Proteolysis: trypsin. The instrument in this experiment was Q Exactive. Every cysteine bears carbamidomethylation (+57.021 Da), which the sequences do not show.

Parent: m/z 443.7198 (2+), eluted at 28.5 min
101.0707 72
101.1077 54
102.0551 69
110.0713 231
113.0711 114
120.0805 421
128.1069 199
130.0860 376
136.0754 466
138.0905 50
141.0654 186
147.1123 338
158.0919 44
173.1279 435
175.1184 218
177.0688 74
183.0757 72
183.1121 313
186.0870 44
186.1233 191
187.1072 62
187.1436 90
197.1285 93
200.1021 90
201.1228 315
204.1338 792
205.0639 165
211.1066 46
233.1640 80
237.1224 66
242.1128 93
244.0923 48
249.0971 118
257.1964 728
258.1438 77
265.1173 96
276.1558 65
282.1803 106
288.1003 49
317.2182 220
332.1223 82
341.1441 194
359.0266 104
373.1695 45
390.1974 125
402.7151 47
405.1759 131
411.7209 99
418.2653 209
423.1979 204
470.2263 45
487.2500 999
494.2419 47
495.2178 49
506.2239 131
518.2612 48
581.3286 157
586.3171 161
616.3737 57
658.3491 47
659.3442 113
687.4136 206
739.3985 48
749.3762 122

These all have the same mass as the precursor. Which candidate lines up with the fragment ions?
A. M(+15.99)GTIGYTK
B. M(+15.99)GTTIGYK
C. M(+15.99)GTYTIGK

Choice C (M(+15.99)GTYTIGK). b and y ions matched: 4 for A, 4 for B and 7 for C.

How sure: 0.99
Ion assignments: 147.1123 [y1]; 204.1338 [y2]; 317.2182 [y3]; 418.2653 [y4]; 581.3286 [y5]; 739.3985 [y7]; 205.0639 [b2]; 130.0860 [y1-NH3]; 186.1233 [y2-H2O]; 187.1072 [y2-NH3]; 201.1228 [y4-NH3++]; 141.0654 [b2-CH4SO]; 242.1128 [b3-CH4SO]; 288.1003 [b3-H2O]; 405.1759 [b4-CH4SO]; 506.2239 [b5-CH4SO]; 177.0688 [a2]; 411.7209 [prec-CH4SO++]; 101.1077 [immonium K]; 136.0754 [immonium Y]